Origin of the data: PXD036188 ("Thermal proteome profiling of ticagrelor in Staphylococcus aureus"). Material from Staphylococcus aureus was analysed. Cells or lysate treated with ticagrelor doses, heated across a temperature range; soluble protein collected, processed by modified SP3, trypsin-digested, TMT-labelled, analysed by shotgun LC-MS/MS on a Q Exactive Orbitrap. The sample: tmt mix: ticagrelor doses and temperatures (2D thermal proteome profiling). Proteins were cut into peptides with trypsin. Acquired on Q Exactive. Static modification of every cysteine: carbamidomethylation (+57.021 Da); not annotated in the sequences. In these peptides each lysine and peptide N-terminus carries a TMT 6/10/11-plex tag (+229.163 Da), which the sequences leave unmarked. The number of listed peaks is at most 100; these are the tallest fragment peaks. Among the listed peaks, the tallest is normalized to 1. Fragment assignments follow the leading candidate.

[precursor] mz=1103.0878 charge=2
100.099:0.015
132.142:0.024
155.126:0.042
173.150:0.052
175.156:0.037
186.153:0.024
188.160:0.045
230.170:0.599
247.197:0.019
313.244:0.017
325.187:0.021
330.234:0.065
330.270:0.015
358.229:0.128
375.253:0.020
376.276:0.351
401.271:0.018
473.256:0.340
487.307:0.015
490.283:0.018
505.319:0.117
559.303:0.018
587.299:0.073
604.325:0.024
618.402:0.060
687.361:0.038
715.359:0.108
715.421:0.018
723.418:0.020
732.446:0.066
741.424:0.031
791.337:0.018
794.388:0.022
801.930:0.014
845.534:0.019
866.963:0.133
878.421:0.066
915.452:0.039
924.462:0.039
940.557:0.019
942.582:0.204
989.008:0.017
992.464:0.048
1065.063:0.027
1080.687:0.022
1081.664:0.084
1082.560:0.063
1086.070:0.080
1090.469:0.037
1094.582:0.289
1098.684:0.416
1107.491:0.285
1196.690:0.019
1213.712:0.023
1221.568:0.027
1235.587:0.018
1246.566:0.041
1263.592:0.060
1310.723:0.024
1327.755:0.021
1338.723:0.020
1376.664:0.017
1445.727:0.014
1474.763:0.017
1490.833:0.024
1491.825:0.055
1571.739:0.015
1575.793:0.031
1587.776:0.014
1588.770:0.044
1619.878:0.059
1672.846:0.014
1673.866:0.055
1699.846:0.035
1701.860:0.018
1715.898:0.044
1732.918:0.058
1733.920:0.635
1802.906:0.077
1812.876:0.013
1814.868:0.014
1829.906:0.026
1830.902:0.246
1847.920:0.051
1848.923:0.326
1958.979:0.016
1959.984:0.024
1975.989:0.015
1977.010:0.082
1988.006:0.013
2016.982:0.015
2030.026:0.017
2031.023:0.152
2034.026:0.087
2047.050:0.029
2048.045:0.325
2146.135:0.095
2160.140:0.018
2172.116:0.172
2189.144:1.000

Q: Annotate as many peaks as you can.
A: 376.276 y1 +K; 505.319 y2 +E; 618.402 y3 +I; 732.446 y4 +N; 845.534 y5 +L; 942.582 y6 +P; 1098.684 y7 +R; 1213.712 y8 +D; 1327.755 y9 +N; 1732.918 y12 +NQY; 866.963 y12++; 358.229 b1 +Q; 473.256 b2 +D; 587.299 b3 +N; 715.359 b4 +Q; 878.421 b5 +Y; 992.464 b6 +N; 1107.491 b7 +D; 1263.592 b8 +R; 1587.776 b11 +PLN; 794.388 b11++; 1829.906 b13 +IE; 915.452 b13++; 487.307 y2-H2O; 715.421 y4-NH3; 1081.664 y7-NH3; 1196.690 y8-NH3; 1310.723 y9-NH3; 1715.898 y12-NH3; 1090.469 b7-NH3; 1246.566 b8-NH3; 1812.876 b13-NH3; 330.234 a1; 559.303 a3; 687.361 a4; 1094.582 parent-NH3++; 325.187 internal-PLN; 230.170 intact tag

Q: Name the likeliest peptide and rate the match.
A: QDNQYNDRPLNIEK
Certainty: firm

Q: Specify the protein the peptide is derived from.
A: Mannose-6-phosphate isomerase (EIG94_05785, A0AAW9XJH3), residues 196 to 209; the same sequence is also encoded elsewhere (other genes: 6).